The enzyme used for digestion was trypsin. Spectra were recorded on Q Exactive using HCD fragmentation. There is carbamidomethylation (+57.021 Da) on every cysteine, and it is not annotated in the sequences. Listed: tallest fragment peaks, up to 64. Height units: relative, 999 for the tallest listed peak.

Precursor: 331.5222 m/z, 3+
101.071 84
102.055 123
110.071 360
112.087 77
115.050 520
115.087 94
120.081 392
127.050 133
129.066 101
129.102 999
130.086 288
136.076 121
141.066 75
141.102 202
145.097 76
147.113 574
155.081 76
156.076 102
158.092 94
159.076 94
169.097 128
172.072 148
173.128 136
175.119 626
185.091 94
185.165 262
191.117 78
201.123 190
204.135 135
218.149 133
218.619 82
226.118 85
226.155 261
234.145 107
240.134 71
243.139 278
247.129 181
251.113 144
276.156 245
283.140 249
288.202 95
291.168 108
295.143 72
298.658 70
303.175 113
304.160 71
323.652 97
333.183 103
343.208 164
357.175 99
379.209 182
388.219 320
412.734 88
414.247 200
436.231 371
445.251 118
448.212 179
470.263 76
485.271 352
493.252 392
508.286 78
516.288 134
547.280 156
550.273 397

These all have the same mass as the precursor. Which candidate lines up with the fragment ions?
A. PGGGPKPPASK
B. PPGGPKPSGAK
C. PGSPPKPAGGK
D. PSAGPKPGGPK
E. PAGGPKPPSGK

Option E. The matched b and y ions number 3 for A, 2 for B, 3 for C, 2 for D and 12 for E.

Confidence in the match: 99%
Explained peaks: 147.113 is y1; 204.135 is y2; 291.168 is y3; 388.219 is y4; 485.271 is y5; 243.139 is y5++; 412.734 is y9++; 169.097 is b2; 226.118 is b3; 283.140 is b4; 508.286 is b6; 303.175 is b7++; 129.102 is y1-H2O; 130.086 is y1-NH3; 141.102 is a2